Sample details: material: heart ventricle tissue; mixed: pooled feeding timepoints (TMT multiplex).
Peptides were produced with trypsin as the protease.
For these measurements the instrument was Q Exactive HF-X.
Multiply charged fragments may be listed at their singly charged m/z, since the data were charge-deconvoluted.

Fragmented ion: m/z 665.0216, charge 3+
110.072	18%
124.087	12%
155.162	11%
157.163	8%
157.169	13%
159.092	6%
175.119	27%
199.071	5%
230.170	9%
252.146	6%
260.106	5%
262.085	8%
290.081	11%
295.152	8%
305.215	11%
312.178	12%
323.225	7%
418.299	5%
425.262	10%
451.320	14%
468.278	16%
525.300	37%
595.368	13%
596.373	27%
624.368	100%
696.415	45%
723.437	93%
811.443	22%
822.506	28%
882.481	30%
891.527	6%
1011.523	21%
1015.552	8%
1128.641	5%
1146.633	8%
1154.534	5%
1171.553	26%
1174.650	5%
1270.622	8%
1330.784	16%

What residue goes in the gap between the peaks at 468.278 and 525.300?
The two peaks differ by 57.022; this matches glycine (G), residue mass 57.021.

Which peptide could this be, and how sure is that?
[TMTpro]-YGVVVC[Carbamidomethyl]EADTGLIHR - 99%

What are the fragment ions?
y1+ = 175.119; y2+ = 312.178; y3+ = 425.262; y5+ = 595.368; y6+ = 696.415; y7+ = 811.443; y8+ = 882.481; y9+ = 1011.523; y10+ = 1171.553; y11+ = 1270.622; b1+ = 468.278; b2+ = 525.300; b3+ = 624.368; b4+ = 723.437; b5+ = 822.506; y2-NH3+ = 295.152; y10-NH3+ = 1154.534; a3+ = 596.373; VC[Carbamidomethyl] internal = 260.106; C[Carbamidomethyl]E-CO internal = 262.085; C[Carbamidomethyl]E internal = 290.081; Imm-H = 110.072; cleaved tag = 305.215

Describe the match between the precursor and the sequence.
Computed m/z 665.0214, giving +0.3 ppm error.